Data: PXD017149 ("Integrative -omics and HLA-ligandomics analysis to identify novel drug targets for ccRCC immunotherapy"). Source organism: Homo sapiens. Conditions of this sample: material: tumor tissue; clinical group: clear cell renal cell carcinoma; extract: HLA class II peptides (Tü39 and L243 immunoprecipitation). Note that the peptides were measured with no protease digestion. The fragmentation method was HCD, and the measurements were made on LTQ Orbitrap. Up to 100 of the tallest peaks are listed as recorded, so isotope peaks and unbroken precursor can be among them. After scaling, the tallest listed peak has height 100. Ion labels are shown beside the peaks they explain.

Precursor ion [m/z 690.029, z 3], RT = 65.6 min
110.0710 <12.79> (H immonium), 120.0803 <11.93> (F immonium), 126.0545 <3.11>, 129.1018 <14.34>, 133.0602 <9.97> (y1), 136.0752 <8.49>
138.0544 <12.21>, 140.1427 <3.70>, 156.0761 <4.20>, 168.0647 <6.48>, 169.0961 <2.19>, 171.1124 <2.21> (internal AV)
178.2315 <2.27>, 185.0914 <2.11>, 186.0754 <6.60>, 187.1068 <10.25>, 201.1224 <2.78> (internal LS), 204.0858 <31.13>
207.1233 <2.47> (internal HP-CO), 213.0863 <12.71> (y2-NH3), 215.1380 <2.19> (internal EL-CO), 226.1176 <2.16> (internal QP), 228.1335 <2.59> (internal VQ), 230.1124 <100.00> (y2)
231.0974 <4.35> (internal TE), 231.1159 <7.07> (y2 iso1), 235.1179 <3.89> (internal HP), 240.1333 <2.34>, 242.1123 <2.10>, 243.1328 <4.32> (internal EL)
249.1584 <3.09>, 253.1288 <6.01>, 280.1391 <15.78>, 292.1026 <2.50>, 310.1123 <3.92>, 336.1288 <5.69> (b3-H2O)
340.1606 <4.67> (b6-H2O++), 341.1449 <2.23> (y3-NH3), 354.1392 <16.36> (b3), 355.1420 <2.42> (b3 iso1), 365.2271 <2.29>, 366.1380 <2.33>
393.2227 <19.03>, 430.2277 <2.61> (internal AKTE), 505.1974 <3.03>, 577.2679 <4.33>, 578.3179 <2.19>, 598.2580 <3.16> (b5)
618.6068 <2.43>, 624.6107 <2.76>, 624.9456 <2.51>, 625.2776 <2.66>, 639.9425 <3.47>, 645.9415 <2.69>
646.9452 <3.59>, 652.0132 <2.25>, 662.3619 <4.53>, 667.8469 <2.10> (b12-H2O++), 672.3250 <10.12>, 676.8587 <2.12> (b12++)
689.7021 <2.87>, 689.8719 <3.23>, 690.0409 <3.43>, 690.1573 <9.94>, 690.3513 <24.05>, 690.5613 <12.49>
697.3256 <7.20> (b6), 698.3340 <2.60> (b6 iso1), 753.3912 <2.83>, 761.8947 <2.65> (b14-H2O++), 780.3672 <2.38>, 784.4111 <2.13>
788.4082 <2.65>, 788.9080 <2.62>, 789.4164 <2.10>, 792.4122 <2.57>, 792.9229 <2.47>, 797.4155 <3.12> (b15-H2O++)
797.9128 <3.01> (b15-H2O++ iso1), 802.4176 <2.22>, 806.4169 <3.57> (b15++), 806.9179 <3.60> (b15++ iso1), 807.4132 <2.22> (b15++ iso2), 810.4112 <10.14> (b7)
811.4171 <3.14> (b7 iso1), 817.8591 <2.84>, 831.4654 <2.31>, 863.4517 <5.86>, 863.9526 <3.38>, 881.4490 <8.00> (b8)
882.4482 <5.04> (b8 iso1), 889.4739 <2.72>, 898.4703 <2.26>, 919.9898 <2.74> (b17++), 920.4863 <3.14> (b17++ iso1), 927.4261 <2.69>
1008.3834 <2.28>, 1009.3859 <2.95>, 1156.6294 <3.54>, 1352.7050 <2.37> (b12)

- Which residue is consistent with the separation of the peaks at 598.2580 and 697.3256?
  A residue mass of 99.0684, that of valine (V), matches the observed gap of 99.0676.

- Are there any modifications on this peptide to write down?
  No, none.

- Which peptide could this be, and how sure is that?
  DTHPFVIAKTELSTAVQPN, 0.99

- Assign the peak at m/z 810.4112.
  Ion b7 is the peak at m/z 810.4112: the first 7 residues (DTHPFVI), charge 1+.

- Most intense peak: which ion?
  Peak m/z 230.1124 -> y2: the last 2 residues (PN), charge 1+.